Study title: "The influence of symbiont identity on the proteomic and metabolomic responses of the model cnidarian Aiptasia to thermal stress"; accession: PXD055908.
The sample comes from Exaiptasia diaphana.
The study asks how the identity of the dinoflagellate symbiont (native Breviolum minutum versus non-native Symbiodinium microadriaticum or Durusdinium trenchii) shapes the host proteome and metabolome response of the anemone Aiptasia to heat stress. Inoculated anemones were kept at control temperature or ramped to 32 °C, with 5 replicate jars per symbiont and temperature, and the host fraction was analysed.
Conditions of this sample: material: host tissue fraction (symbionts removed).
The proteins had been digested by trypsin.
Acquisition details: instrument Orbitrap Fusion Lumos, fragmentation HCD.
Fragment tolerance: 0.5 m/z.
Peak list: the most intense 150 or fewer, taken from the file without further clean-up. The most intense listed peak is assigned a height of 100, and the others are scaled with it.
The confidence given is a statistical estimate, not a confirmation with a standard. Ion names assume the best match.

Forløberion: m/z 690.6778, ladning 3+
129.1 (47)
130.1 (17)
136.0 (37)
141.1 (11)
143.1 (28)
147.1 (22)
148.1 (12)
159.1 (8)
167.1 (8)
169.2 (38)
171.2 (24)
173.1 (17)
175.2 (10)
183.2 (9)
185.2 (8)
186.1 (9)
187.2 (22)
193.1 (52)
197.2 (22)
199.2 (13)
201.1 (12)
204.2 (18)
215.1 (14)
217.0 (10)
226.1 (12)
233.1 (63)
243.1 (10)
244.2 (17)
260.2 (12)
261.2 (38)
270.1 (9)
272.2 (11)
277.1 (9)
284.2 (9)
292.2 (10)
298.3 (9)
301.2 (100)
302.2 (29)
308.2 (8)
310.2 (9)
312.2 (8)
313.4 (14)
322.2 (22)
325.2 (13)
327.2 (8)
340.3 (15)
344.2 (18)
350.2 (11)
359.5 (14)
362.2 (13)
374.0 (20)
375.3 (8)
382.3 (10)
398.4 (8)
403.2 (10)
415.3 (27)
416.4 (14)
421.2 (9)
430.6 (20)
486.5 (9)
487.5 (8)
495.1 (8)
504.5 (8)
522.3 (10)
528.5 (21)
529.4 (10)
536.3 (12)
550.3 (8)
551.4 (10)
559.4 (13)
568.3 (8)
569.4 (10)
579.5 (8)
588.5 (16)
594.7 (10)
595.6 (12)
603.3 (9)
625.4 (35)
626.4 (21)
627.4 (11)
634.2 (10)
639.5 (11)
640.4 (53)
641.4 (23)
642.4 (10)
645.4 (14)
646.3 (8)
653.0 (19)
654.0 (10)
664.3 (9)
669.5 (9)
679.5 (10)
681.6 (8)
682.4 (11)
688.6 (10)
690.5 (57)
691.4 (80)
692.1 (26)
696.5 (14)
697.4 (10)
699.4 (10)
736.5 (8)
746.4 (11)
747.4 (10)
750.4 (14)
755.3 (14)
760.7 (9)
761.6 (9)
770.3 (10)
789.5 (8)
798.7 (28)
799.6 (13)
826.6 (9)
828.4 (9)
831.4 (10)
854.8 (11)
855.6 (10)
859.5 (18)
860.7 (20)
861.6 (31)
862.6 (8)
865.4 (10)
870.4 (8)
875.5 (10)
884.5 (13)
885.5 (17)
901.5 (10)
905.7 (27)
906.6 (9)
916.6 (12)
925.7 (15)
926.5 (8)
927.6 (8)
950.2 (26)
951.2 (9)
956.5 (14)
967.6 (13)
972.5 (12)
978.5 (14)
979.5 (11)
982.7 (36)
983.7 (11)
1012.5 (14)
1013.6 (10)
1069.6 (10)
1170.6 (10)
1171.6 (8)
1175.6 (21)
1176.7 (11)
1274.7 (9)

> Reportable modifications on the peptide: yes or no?
Yes, it is modified: oxidation on M1.

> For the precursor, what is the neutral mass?
2069.012 Da [(m/z − 1.00728) × 3].

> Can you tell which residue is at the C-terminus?
Lysine, written K.

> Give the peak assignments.
| m/z | ion |
|---|---|
| 147.1 | y1+ +K |
| 204.2 | y2+ +G |
| 301.2 | y3+ +P |
| 415.3 | y4+ +N |
| 640.4 | y6+ +PQ |
| 755.3 | y7+ +D |
| 884.5 | y8+ +E |
| 1012.5 | y9+ +K |
| 1175.6 | y10+ +Y |
| 588.5 | y10++ |
| 688.6 | y12++ +SI |
| 798.7 | y14++ +GY |
| 905.7 | y16++ +TI |
| 261.2 | b2+ +M[+15.9949]L |
| 362.2 | b3+ +T |
| 828.4 | b14++ |
| 885.5 | b15++ +N |
| 129.1 | y1-H2O+ |
| 233.1 | a2+ |
| 136.0 | Y immonium |
| 641.4 | y6+ isotope |
| 1013.6 | y9+ isotope |
| 1176.7 | y10+ isotope |

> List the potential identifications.
M[+15.9949]LTIGYSIYKEDPQNPGK, probability 0.99

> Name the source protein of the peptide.
Uncharacterized protein (A0A913X0D8), residues 391 to 408 (shared; other genes: 1).

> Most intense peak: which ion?
m/z 301.2 = y3+; the last 3 residues (PGK), charge 1+.

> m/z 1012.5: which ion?
m/z 1012.5 represents y9+, namely the last 9 residues (KEDPQNPGK), charge 1+.